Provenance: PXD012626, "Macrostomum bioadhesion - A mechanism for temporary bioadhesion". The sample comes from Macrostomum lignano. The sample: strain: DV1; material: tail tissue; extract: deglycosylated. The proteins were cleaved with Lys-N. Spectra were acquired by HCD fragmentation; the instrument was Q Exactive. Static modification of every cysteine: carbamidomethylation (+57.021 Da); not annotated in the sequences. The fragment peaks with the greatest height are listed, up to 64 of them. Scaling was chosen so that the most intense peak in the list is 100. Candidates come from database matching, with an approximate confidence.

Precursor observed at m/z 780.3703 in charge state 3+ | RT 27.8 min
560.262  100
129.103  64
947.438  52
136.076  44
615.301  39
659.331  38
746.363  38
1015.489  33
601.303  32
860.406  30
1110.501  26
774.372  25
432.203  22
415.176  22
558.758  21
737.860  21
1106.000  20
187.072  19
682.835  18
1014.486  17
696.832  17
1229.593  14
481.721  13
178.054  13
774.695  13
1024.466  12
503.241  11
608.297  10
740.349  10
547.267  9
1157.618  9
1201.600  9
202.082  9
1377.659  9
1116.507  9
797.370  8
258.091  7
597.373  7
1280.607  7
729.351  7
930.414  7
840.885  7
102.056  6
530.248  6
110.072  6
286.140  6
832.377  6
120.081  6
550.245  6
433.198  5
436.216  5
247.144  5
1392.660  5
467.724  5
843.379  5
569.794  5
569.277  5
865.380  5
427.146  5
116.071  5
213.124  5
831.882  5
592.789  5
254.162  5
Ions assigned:
| m/z | ion |
|---|---|
| 432.203 | y3 |
| 503.241 | y4 |
| 560.262 | y5 |
| 659.331 | y6 |
| 746.363 | y7 |
| 860.406 | y8 |
| 947.438 | y9 |
| 1110.501 | y10 |
| 1280.607 | y12 |
| 1377.659 | y13 |
| 737.860 | y14 2+ |
| 1024.466 | y18 2+ |
| 1106.000 | y19 2+ |
| 608.297 | b4 |
| 865.380 | b6 |
| 433.198 | b6 2+ |
| 481.721 | b7 2+ |
| 530.248 | b8 2+ |
| 1116.507 | b9 |
| 558.758 | b9 2+ |
| 1229.593 | b10 |
| 615.301 | b10 2+ |
| 1392.660 | b11 |
| 696.832 | b11 2+ |
| 740.349 | b12 2+ |
| 797.370 | b13 2+ |
| 840.885 | b14 2+ |
| 415.176 | y3-NH3 |
| 843.379 | y8-NH3 |
| 930.414 | y9-NH3 |
| 729.351 | y14-NH3 2+ |
| 550.245 | b9-NH3 2+ |
| 831.882 | b14-H2O 2+ |
| 832.377 | b14-NH3 2+ |
| 1201.600 | a10 |
| 774.695 | precursor-NH3 3+ |
| 202.082 | internal SN |
| 254.162 | internal RP |
| 258.091 | internal PC |
| 136.076 | Imm-Y |
Putative IDs:
1. KYCRPCPPGLYSNSVGAPRC (99%)
Chemical formula: C99H155N31O29S3
Matched intensity: 69%
Cleavages seen: 15 of 19
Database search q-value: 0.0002